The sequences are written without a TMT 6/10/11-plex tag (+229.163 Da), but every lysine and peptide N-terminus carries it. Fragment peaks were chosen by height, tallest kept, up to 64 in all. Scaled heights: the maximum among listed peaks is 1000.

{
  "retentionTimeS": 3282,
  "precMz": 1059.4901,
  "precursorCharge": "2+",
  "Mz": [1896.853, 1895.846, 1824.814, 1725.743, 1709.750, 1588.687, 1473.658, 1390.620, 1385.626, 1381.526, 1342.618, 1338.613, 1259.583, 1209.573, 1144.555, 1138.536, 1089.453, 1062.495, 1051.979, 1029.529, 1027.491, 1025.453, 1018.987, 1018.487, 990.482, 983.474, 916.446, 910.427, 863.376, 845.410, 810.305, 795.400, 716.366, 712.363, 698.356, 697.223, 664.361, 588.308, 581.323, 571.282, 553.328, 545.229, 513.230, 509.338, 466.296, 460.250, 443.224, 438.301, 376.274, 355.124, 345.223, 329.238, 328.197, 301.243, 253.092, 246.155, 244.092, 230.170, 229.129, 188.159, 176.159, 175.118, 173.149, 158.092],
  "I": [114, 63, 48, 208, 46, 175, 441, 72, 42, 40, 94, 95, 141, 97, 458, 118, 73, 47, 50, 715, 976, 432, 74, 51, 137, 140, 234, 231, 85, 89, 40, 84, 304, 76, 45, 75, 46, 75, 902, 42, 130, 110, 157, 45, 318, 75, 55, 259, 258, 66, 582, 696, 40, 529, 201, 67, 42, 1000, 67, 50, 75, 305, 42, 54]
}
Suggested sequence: VHDM[Oxidation]MDDIAEQQDVAR (prob. 0.60) or VHDMM[Oxidation]DDIAEQQDVAR (prob. 0.40)
Too few site-determining ions to place the modification firmly.
Protein: Charged multivesicular body protein 4 (shrb, Q8T0Q4); Position in protein: 124-139
Peak identities (best match): 158.092 y1-NH3 | 175.118 y1 | 229.129 y2-NH3 | 230.170 intact tag | 244.092 int QD | 246.155 y2 | 253.092 int HD | 301.243 a1 | 328.197 y3-NH3 | 329.238 b1 | 345.223 y3 | 438.301 a2 | 443.224 y4-NH3 | 460.250 y4 | 466.296 b2 | 553.328 a3 | 571.282 y5-NH3 | 581.323 b3 | 588.308 y5 | 664.361 b4-CH4SO | 698.356 y6-H2O | 716.366 y6 | 795.400 b5-CH4SO | 845.410 y7 | 910.427 b6-CH4SO | 916.446 y8 | 1025.453 b7-CH4SO | 1027.491 prec-CH4SO^2 | 1029.529 y9 | 1089.453 b7 | 1138.536 b8-CH4SO | 1144.555 y10 | 1209.573 b9-CH4SO | 1259.583 y11 | 1338.613 b10-CH4SO | 1390.620 y12 | 1473.658 y13-CH4SO | 1588.687 y14-CH4SO | 1709.750 b13-CH4SO | 1725.743 y15-CH4SO

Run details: The sample comes from Drosophila melanogaster. The sample: run type: fraction series; strain: w1118; material: thorax (skeletal muscle), male; mixed conditions: age 1 week and 8 weeks; fraction: 1. Protease for the digest: trypsin. The fragmentation method was HCD, and the measurements were made on Orbitrap Fusion.